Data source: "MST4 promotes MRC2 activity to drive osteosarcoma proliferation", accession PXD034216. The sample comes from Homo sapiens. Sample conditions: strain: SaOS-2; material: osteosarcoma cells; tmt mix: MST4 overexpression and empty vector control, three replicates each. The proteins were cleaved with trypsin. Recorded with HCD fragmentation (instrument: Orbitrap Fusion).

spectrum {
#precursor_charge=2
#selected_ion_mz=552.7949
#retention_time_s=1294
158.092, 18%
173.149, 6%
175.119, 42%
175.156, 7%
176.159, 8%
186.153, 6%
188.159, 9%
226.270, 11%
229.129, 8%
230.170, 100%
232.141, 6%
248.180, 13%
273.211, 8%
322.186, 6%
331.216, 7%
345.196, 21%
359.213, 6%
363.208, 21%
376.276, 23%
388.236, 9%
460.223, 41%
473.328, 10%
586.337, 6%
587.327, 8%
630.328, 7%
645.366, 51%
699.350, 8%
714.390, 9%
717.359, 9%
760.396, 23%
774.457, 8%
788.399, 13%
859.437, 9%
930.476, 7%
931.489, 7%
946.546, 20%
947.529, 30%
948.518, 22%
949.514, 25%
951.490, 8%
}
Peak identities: y1-NH3 158.092; y1 175.119; y2-NH3 229.129; cleaved tag 230.170; b1 345.196; b2 460.223; b4 630.328; y7 645.366; b5-H2O 699.350; b5 717.359; y8 760.396; b6 788.399; b7 859.437; b8 930.476
Call: (+229.16)-DDGLSAAAR
Match confidence: 0.99
Runners-up: none close
Modifications: a TMT 6/10/11-plex tag on the N-terminus
Molecular formula: C42[13C]4H78N13[15N]O17
Calculated mass: 1103.5774 Da
Precursor error: -1.9 ppm
Matched intensity: 54%
Bond coverage: 7 of 8
Source protein: Small EDRK-rich factor 2 (SERF2, P84101)
Organism: Homo sapiens
Residues whose order the peaks leave open: G3-L4